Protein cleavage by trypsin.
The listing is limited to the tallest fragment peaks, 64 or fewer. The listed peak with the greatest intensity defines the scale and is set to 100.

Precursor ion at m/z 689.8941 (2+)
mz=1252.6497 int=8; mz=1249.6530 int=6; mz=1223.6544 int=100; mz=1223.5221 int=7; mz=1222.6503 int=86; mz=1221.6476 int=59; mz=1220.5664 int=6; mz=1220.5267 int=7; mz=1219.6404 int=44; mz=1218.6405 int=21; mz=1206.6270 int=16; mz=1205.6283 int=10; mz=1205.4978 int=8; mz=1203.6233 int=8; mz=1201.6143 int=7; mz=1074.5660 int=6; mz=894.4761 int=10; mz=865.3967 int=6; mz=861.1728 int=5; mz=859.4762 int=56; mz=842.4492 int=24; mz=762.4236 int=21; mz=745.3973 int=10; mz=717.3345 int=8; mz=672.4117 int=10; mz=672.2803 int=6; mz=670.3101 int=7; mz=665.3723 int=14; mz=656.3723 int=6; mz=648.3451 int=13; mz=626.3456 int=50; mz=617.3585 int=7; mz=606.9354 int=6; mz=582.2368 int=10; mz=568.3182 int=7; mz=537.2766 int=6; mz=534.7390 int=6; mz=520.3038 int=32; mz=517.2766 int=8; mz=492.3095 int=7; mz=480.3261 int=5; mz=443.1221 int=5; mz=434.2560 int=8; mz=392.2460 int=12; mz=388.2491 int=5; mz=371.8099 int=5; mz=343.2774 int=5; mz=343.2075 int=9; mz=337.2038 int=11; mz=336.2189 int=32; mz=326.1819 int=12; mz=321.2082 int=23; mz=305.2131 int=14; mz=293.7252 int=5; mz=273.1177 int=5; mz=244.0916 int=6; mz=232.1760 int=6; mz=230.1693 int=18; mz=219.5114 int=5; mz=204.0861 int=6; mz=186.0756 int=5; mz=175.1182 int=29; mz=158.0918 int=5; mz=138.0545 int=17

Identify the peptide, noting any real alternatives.
* (+304.21)-SQPPPPQPAR (90%)

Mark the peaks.
158.0918: y1-NH3
175.1182: y1
305.2131: whole tag
326.1819: y3-NH3
343.2075: y3
392.2460: b1
492.3095: a2
517.2766: internal PPPPQ
520.3038: b2
568.3182: y5
617.3585: b3
648.3451: y6-NH3
665.3723: y6
745.3973: y7-NH3
762.4236: y7
842.4492: y8-NH3
859.4762: y8

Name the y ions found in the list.
y1, y3, y5, y6, y7 and y8.

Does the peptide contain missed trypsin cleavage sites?
Missed cleavages: none.